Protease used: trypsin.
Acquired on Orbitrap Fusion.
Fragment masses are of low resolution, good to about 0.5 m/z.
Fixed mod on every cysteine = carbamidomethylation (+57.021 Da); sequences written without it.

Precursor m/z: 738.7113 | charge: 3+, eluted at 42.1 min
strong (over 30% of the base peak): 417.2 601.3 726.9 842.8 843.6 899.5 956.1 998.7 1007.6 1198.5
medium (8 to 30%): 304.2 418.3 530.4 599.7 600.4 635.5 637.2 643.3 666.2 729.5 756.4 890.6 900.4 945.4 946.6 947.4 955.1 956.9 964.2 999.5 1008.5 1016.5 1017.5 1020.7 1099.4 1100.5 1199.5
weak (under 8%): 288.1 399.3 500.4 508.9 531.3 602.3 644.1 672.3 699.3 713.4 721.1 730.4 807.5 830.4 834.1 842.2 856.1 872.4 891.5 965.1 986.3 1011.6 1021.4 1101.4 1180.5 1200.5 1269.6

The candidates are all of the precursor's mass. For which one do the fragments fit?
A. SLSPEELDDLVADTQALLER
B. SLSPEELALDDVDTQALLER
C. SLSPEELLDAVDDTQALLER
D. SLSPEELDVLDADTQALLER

Candidate A: SLSPEELDDLVADTQALLER. Count of matched b and y ions: 19 for A, 13 for B, 13 for C and 17 for D.

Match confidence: 0.99
Peak annotations: 304.2: y2+, 417.2: y3+, 530.4: y4+, 601.3: y5+, 729.5: y6+, 830.4: y7+, 945.4: y8+, 1016.5: y9+, 508.9: y9++, 672.3: y12++, 964.2: y17++, 1007.6: y18++, 288.1: b3+, 643.3: b6+, 756.4: b7+, 986.3: b9+, 1099.4: b10+, 1198.5: b11+, 599.7: b11++, 1269.6: b12+, 635.5: b12++, 807.5: b15++, 842.8: b16++, 899.5: b17++, 956.1: b18++, 1020.7: b19++, 399.3: y3-H2O+, 955.1: y17-H2O++, 998.7: y18-H2O++, 1180.5: b11-H2O+, 890.6: b17-H2O++, 1011.6: b19-H2O++, 418.3: y3+ M+1, 531.3: y4+ M+1, 602.3: y5+ M+1, 644.1: b6+ M+1, 1017.5: y9+ M+1, 1100.5: b10+ M+1, 1199.5: b11+ M+1